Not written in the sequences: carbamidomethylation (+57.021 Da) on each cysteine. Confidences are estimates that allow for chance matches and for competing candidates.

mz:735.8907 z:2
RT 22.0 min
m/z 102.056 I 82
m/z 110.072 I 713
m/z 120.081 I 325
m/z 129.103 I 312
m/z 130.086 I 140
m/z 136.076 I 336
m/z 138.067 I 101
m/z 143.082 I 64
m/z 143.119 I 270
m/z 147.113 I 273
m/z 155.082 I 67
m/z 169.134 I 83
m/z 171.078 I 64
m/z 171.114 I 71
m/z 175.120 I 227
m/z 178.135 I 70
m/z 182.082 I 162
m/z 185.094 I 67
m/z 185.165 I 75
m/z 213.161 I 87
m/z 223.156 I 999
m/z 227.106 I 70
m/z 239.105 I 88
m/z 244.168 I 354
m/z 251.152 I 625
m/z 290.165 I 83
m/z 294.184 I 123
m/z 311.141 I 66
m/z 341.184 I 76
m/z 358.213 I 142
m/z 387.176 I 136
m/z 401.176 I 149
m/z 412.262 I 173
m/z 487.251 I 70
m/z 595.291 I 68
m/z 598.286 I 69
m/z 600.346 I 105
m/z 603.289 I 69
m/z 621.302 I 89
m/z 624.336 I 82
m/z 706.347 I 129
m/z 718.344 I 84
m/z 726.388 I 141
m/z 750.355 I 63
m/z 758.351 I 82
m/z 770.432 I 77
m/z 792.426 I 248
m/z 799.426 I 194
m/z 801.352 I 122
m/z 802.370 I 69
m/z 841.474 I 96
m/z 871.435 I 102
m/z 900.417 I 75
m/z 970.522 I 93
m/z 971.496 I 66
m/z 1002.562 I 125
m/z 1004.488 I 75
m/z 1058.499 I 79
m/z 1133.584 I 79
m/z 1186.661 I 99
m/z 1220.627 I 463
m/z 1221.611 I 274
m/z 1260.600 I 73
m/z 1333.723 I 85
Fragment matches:
y1 +K	147.11
y2 +P	244.17
y3 +N	358.21
y4 +E	487.25
y5 +L	600.35
y7 +GI	770.43
y8 +A	841.47
y9 +E	970.52
y10 +Y	1133.58
y11 +S	1220.63
y12 +I	1333.72
b2 +HI	251.15
b7	758.35
b8 +I	871.44
y1-H2O	129.10
y1-NH3	130.09
y3-NH3	341.18
a2	223.16
int GI-CO	143.12
int GI	171.11
Imm-E	102.06
Imm-H	110.07
Imm-Y	136.08
Matches:
1) HISYEAGILENPK | near certain, 99%
Modified residues: none
Formula: C66H103N17O21
Calculated monoisotopic mass: 1469.7514 Da
Precursor error: +10.5 ppm
Explained intensity: 55%
Bonds covered: 12 of 12
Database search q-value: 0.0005
Source protein: Argininosuccinate synthase (ASS1, P00966)
Position in protein: 187-199
Organism: Homo sapiens
Order taken from the database: none

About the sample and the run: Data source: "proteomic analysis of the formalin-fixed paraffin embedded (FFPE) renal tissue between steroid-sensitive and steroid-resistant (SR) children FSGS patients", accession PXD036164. The sample under study is from Homo sapiens. Experimental condition: material: kidney biopsy, formalin-fixed paraffin-embedded; clinical group: focal segmental glomerulosclerosis (children). Peptides were generated by digestion with trypsin. Acquisition details: instrument Q Exactive HF, fragmentation HCD.